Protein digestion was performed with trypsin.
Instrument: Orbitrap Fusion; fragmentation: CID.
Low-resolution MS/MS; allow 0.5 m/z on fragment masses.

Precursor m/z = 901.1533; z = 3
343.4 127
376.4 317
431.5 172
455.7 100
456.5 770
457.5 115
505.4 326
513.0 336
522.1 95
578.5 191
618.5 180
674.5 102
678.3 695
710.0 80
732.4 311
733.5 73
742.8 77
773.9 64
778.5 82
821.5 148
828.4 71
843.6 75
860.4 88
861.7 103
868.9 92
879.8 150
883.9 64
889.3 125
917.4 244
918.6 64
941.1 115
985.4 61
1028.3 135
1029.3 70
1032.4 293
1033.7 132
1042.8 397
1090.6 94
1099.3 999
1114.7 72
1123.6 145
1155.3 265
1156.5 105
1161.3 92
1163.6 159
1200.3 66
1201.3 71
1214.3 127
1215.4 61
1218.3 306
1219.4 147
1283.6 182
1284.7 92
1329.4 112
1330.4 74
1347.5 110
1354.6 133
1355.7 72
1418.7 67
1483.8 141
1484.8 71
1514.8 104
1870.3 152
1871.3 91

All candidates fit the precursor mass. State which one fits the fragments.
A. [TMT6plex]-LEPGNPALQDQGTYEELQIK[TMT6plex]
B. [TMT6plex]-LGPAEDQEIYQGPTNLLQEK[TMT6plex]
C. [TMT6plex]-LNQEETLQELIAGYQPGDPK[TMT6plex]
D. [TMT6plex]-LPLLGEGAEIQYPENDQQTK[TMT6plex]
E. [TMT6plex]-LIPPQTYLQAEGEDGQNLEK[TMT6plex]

[TMT6plex]-LIPPQTYLQAEGEDGQNLEK[TMT6plex] (E).

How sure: secure, 99%
Fragment assignments:
376.4	y1
505.4	y2
618.5	y3
732.4	y4
860.4	y5
917.4	y6
1032.4	y7
1218.3	y9
1347.5	y10
674.5	y10 2+
1418.7	y11
710.0	y11 2+
773.9	y12 2+
1123.6	y18 2+
343.4	b1
456.5	b2
778.5	b5
879.8	b6
522.1	b7 2+
578.5	b8 2+
1283.6	b9
1354.6	b10
678.3	b10 2+
1483.8	b11
742.8	b11 2+
985.4	b16 2+
1042.8	b17 2+
1099.3	b18 2+
1163.6	b19 2+
843.6	y5-NH3
821.5	y13-H2O 2+
1114.7	y18-H2O 2+
861.7	b6-H2O
883.9	b14-H2O 2+
1033.7	b17-H2O 2+
457.5	b2 iso1
918.6	y6 iso1
1219.4	y9 iso1
1284.7	b9 iso1
1355.7	b10 iso1
1484.8	b11 iso1